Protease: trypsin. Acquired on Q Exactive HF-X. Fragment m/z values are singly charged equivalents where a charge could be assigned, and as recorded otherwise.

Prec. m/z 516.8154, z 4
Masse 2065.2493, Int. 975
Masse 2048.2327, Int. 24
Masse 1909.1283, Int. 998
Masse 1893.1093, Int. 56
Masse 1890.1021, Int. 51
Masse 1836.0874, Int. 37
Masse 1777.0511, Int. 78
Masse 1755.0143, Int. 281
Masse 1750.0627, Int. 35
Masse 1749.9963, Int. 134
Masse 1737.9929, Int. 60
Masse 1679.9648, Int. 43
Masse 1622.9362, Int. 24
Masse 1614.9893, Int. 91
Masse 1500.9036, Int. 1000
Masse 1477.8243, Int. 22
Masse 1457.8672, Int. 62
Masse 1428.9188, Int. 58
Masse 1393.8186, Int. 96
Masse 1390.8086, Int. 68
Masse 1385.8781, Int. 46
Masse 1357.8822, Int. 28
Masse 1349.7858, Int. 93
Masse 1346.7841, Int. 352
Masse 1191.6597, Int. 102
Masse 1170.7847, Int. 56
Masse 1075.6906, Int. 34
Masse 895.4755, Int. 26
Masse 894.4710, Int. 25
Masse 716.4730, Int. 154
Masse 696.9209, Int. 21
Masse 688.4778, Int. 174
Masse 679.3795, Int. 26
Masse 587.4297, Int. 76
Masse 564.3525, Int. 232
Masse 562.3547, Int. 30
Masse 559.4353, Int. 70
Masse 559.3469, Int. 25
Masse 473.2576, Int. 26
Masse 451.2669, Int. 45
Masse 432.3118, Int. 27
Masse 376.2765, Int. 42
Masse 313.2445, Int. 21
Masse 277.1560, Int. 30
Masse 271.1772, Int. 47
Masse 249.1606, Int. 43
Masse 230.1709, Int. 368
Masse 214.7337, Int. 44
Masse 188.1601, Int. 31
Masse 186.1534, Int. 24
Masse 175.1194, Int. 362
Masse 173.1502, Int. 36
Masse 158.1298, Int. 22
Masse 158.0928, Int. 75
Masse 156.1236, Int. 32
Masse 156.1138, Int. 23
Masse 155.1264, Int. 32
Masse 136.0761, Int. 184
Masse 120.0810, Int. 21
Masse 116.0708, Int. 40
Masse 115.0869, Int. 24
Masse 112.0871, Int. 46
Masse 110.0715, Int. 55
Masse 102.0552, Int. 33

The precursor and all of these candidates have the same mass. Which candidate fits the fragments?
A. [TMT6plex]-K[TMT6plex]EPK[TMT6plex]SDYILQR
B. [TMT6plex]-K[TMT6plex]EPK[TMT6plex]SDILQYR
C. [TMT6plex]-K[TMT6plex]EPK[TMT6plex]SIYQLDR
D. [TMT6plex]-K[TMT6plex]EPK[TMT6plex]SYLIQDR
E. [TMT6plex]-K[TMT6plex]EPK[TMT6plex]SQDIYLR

Option: E; peptide: [TMT6plex]-K[TMT6plex]EPK[TMT6plex]SQDIYLR. How many b and y ions does each candidate match? 7 for A, 7 for B, 7 for C, 7 for D and 12 for E.

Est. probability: 99%
What each peak is: {"E immonium": 102.0552, "R-NH3 immonium": 112.0871, "Y immonium": 136.0761, "y1-NH3": 158.0928, "y1": 175.1194, "tag ion": 230.1709, "y2-NH3": 271.1772, "y3": 451.2669, "a1": 559.4353, "y4": 564.3525, "b1": 587.4297, "y5": 679.3795, "a2": 688.4778, "b2": 716.4730, "y7": 894.4710, "y7 13C": 895.4755, "b4": 1170.7847, "a6": 1357.8822, "b6": 1385.8781, "y10": 1477.8243, "b7": 1500.9036, "b9": 1777.0511}